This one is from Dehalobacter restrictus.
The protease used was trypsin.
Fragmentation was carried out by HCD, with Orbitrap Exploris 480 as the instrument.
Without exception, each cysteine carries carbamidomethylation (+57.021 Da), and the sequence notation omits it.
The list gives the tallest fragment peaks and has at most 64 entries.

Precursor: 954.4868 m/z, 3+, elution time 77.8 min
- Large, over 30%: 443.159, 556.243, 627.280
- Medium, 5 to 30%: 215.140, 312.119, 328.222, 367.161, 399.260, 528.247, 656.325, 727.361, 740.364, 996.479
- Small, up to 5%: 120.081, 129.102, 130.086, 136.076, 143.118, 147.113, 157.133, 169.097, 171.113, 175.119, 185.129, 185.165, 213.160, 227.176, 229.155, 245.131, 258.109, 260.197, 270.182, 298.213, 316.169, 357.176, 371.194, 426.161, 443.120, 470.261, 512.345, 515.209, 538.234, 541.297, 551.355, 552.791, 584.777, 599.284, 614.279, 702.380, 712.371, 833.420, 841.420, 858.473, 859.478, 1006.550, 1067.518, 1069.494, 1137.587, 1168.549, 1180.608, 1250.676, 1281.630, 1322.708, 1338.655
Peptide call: GLVPAIAQDAESGEVLMLAYMNQEALK
Reliability: 0.90
PTMs: none
Molecular formula: C125H205N31O41S2
Precursor error: +1.2 ppm
Matched intensity: 12%
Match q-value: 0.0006
From protein: Histidine biosynthesis bifunctional protein HisIE (hisI, A0A857DIG1)
Location: 25-51
Organism: Dehalobacter restrictus
Neutral mass: 2860.439 Da
Explained peaks: y1-H2O at 129.10 | y1-NH3 at 130.09 | immonium Y at 136.08 | a2 at 143.12 | y1 at 147.11 | b2 at 171.11 | y2 at 260.20 | b3 at 270.18 | b6 at 551.36 | y11^2+ at 656.33 | y6 at 702.38 | y7 at 833.42 | y8 at 996.48 | y9 at 1067.52 | y10 at 1180.61 | b14 at 1338.66